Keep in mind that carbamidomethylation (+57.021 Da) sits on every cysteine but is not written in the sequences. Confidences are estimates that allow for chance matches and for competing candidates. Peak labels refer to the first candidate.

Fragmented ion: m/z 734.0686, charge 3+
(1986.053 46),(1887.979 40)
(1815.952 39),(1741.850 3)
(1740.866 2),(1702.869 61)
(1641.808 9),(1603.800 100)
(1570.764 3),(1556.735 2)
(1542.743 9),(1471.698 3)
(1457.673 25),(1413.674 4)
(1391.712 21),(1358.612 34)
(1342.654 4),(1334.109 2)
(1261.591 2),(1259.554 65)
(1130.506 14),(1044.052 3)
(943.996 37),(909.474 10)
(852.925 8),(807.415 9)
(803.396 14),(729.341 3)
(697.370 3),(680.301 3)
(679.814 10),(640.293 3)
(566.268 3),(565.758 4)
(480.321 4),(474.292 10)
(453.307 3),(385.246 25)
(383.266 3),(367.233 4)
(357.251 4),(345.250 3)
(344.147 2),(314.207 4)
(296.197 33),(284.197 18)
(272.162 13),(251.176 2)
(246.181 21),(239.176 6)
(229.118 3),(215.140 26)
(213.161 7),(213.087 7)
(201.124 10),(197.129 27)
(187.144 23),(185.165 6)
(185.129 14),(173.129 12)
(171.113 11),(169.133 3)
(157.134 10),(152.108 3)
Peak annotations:
  246.181 y2+
  345.250 y3+
  173.129 y3++
  474.292 y4+
  807.415 y7+
  1391.712 y12+
  1603.800 y14+
  1702.869 y15+
  1815.952 y16+
  943.996 y17++
  1986.053 y18+
  1044.052 y19++
  215.140 b2+
  314.207 b3+
  385.246 b4+
  197.129 b2-H2O+
  296.197 b3-H2O+
  367.233 b4-H2O+
  480.321 b5-H2O+
  187.144 a2+
  357.251 a4+
  157.134 internal AI-CO
  171.113 internal VA
  185.129 internal AI
  185.165 internal IV-CO
  201.124 internal TV
  213.087 internal PD
  213.161 internal IV
  229.118 internal DI
  272.162 internal TVA
  284.197 internal VAI
  344.147 internal DEV
  383.266 internal VAIV
Ranking: {"LTVAIVPDIAREDAFDEVVK": "99%"}
Chemical formula: C99H162N24O32
Monoisotopic mass: 2199.1787 Da
Cleavages seen: 11 of 19
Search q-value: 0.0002
Measured neutral mass: 2199.184 Da

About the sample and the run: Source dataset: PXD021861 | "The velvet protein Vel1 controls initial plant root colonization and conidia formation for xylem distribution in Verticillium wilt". The sample originates from Verticillium dahliae JR2. Sample conditions: strain: JR2; material: mycelium; medium: potato dextrose medium; time: 72 h growth; extract: GFP-Trap affinity pull-down. Digested with trypsin. The instrument in this experiment was Q Exactive HF. Fragments with a clear isotope pattern were recalculated as singly charged ions.